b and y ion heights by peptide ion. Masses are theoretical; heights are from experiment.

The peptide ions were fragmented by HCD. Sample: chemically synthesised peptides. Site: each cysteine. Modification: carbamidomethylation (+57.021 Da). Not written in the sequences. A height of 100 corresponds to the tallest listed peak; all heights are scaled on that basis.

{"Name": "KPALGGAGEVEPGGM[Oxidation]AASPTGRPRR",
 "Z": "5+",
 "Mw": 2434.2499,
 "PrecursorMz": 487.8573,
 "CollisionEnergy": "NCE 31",
 "mz_array": [175.1190,226.1550,297.1921,309.5141,391.2138,405.8840,410.2762,420.2516,443.8983,463.7676,476.2492,499.2861,519.2634,524.3191,534.8047,582.3064,595.3562,608.3224,614.3076,636.8331,652.3777,665.3439,713.8702,781.4203,880.4887,1009.5313],
 "intensity_array": [8,2,1,1,4,2,2,10,4,13,100,12,2,8,15,2,8,2,4,4,7,15,8,23,10,3],
 "label": ["y1","b2","b3","y8^3","b9^2","y11^3","b4","y7^2","y13^3","y8^2","y14^3","y9^2","y15^3","b6","y10^2","b13^2","b7","y11^2","y18^3","y12^2","b8","y13^2","y14^2","b9","b10","b11"]}

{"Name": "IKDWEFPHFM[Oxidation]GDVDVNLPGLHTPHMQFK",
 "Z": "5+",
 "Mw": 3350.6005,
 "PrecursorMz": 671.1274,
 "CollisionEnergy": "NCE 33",
 "mz_array": [147.1128,242.1863,294.1812,394.1996,422.2398,431.5571,469.2518,507.2661,513.2529,553.2803,569.7949,598.3057,646.8320,674.3132,690.3392,703.3741,760.3373,787.3920,819.4036,867.3851,888.4396,916.9193,973.9407,1025.4985],
 "intensity_array": [14,3,11,3,5,20,3,2,9,8,2,12,100,4,3,9,21,24,2,31,10,6,6,5],
 "label": ["y1","b2","y2","y6^2","y3","y11^3","y12^3","y13^3","y8^2","y4","y9^2","y10^2","y11^2","b10^2","y5","y12^2","b12^2","y6","b6","b14^2","y7","b15^2","b16^2","y8"]}

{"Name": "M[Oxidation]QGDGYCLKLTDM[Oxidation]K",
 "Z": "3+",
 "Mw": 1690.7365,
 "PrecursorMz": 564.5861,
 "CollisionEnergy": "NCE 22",
 "mz_array": [147.1128,276.1013,294.1482,312.1571,333.1227,376.2046,409.1751,432.7466,448.1497,505.1711,510.2228,512.7619,591.7678,594.2936,622.8043,623.3069,642.2916,680.3178,699.8051,708.8285,751.4019,772.8578,828.2651,864.4859,941.3492],
 "intensity_array": [3,29,52,1,3,3,1,2,4,1,5,9,3,6,16,16,2,15,52,100,2,8,1,1,2],
 "label": ["y1","b2","y2","y5^2","b3","y6^2","y3","y7^2","b4","b5","y4","y8^2","b10^2","y9^2","y10^2","y5","b11^2","y11^2","b12^2","y12^2","y6","y13^2","b7","y7","b8"]}

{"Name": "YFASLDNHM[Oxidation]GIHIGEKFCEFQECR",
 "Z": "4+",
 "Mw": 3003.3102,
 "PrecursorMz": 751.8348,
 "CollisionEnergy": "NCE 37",
 "mz_array": [175.1190,311.1390,335.1496,382.1761,464.1922,592.2508,637.2943,652.2816,686.3061,731.9924,739.3192,745.3136,801.8556,868.3618,870.3851,955.4378,1028.3925,1175.4608,1303.5558,1432.5984,1489.6199,1602.7040],
 "intensity_array": [41,100,69,10,29,41,5,18,5,6,73,20,18,46,30,34,83,84,26,7,54,16],
 "label": ["y1","b2","y2","b3","y3","y4","y15^3","y9^2","y16^3","y17^3","y5","y11^2","y12^2","y6","y13^2","y15^2","y7","y8","y9","y10","y11","y12"]}

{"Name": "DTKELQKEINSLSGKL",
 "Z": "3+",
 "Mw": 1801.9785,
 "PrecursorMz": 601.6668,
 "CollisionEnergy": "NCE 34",
 "mz_array": [132.1019,217.0819,260.1969,317.2183,345.1768,404.2504,422.2322,474.2195,486.7535,517.3344,543.2955,544.8192,587.3035,604.3665,608.8484,643.8329,665.3904,715.3621,718.4094,729.9117,793.9592,831.4935,836.4492,843.4570,844.4831,960.5360,972.4996,1085.5837,1088.6310],
 "intensity_array": [64,33,62,51,26,100,5,61,36,35,19,17,57,59,14,14,24,37,93,53,22,51,7,12,10,40,17,7,26],
 "label": ["y1","b2","y2","y3","b3","y4","b7^2","b4","b8^2","y5","b9^2","y10^2","b5","y6","y11^2","b11^2","y12^2","b6","y7","y13^2","y14^2","y8","b15^2","b7","y15^2","y9","b8","b9","y10"]}

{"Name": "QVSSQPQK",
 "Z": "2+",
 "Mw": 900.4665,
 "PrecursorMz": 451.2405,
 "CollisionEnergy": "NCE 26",
 "mz_array": [147.1128,228.1343,337.6770,372.2242,587.3148,674.3468],
 "intensity_array": [44,18,22,92,21,100],
 "label": ["y1","b2","y6^2","y3","y5","y6"]}

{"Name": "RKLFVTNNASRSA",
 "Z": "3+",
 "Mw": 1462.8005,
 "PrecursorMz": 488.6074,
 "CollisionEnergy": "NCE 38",
 "mz_array": [177.0870,273.1815,285.2033,322.7158,333.1881,373.2396,398.2874,420.2201,430.2610,487.2825,491.2572,545.3558,605.3002,644.4243,719.3431,745.4719,820.3907,859.5148,919.4592,973.5578],
 "intensity_array": [9,9,6,7,14,3,21,97,5,3,100,51,100,23,78,10,54,10,4,3],
 "label": ["y2","b4^2","b2","b5^2","y3","b6^2","b3","y4","b7^2","b8^2","y5","b4","y6","b5","y7","b6","y8","b7","y9","b8"]}

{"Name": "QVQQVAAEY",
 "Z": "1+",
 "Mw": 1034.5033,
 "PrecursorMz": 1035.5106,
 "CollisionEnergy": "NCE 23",
 "mz_array": [228.1343,356.1928,382.1609,453.1980,484.2514,552.2664,583.3198,654.3569,680.3250,725.3940,808.3835,854.4366],
 "intensity_array": [5,25,1,1,34,4,91,64,15,71,19,100],
 "label": ["b2","b3","y3","y4","b4","y5","b5","b6","y6","b7","y7","b8"]}

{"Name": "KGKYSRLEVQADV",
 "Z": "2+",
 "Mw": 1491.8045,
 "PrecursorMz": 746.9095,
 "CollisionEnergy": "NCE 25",
 "mz_array": [233.1132,304.1503,314.2187,432.2089,531.2773,595.3380,630.8566,654.3513,682.8621,688.3701,962.5418,1061.6102,1179.6005,1364.7168],
 "intensity_array": [5,3,6,5,4,39,47,7,15,100,10,12,5,5],
 "label": ["y2","y3","b3","y4","y5","b10^2","b11^2","y11^2","y12^2","b12^2","b8","b9","y10","y12"]}

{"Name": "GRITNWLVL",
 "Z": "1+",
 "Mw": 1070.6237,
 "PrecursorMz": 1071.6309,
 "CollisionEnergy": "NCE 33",
 "mz_array": [214.1299,542.3045,728.3839,841.4679,940.5363],
 "intensity_array": [36,52,45,82,100],
 "label": ["b2","b5","b6","b7","b8"]}

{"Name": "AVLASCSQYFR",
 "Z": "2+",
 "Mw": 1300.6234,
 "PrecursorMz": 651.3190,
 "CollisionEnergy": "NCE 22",
 "mz_array": [171.1128,175.1190,284.1969,322.1874,355.2340,430.6896,442.2660,474.2056,485.2507,509.7242,566.2662,602.2966,613.3093,615.8004,689.3287,700.3413,817.3873,860.3719,947.4040,980.4506,1018.4411,1127.5190,1131.5251],
 "intensity_array": [42,10,56,12,29,1,9,12,13,8,100,3,6,4,2,19,3,26,72,4,58,2,26],
 "label": ["b2","y1","b3","y2","b4","y6^2","b5","y7^2","y3","y8^2","y9^2","b6","y4","y10^2","b7","y5","b8","y6","y7","b9","y8","b10","y9"]}